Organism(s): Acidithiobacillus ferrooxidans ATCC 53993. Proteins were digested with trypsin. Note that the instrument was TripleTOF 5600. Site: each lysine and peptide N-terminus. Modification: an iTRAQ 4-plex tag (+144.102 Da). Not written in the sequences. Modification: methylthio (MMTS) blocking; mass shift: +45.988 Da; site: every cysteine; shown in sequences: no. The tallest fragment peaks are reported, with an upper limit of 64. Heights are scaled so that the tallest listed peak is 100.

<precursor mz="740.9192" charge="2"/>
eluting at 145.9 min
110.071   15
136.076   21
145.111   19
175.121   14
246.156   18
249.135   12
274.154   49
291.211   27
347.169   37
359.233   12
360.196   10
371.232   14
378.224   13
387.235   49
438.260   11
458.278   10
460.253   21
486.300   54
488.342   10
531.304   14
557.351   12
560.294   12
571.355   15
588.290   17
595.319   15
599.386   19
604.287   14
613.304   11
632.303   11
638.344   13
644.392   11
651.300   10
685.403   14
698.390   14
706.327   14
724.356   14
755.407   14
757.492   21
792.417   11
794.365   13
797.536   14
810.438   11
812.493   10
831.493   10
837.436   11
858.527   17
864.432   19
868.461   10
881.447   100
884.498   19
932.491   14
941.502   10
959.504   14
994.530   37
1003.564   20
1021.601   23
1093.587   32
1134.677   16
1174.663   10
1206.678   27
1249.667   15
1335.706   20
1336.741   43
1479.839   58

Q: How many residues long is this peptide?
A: Residues: 12.

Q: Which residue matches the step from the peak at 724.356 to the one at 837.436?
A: For a gap of 113.080, the match is leucine or isoleucine (L/I), with residue mass 113.084.

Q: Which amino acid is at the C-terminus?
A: R (arginine).

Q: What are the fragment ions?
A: y1 at 175.121, y2 at 246.156, y7 at 757.492, y8 at 858.527, y9 at 1021.601, y10 at 1134.677, b2 at 347.169, b3 at 460.253, b5 at 724.356, b6 at 837.436, imm(Y) at 136.076, whole tag at 145.111

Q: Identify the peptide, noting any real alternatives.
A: SDLYTLLLTAAR
Confidence in the match: strong
Apparently also in the isolation window: EIVIPVSFFER, charge 2, m/z 740.42; its peaks: b2 at 387.235, b3 at 486.300, b4 at 599.386, y7 at 881.447, y8 at 994.530, y10 at 1206.678